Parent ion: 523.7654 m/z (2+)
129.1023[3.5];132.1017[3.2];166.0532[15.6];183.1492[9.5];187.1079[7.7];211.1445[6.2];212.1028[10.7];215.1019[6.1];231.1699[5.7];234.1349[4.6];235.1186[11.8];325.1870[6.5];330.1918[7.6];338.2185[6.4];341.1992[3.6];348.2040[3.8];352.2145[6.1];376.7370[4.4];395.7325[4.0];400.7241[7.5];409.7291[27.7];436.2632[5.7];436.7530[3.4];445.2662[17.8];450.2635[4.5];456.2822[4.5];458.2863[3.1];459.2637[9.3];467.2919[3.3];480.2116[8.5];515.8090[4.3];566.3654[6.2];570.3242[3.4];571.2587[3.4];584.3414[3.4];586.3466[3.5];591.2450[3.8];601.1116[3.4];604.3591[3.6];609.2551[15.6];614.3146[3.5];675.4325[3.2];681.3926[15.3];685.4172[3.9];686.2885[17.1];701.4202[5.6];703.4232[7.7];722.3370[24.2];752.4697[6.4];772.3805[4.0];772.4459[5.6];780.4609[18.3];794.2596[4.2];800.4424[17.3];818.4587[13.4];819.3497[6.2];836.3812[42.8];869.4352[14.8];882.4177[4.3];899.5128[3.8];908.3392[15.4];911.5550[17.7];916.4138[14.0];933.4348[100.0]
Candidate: LPNLEKEGM(ox)
Chance of being right: 0.99
Molecular formula: C44H75N11O16S; Monoisotopic mass: 1045.5114 Da; Bonds covered: 7 of 8; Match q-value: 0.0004; From protein: Toll-like receptor 1 (TLR1, Q15399); Organism: Homo sapiens; Observed mass: 1045.516 Da; Order taken from the database: E7-G8
Fragment assignments: 166.05 is y1 | 183.15 is a2 | 211.14 is b2 | 212.10 is int(PN) | 325.19 is b3 | 348.20 is b6^2 | 480.21 is y4 | 591.25 is y5-H2O | 609.26 is y5 | 722.34 is y6 | 772.38 is y7-CH4SO | 819.35 is y7-NH3 | 836.38 is y7 | 869.44 is y8-CH4SO | 916.41 is y8-NH3 | 933.43 is y8

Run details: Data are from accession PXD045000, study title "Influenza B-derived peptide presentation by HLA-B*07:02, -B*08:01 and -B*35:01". The sample was taken from Homo sapiens. Enzyme field: none; sample not digested. The mass spectrometer was Q Exactive.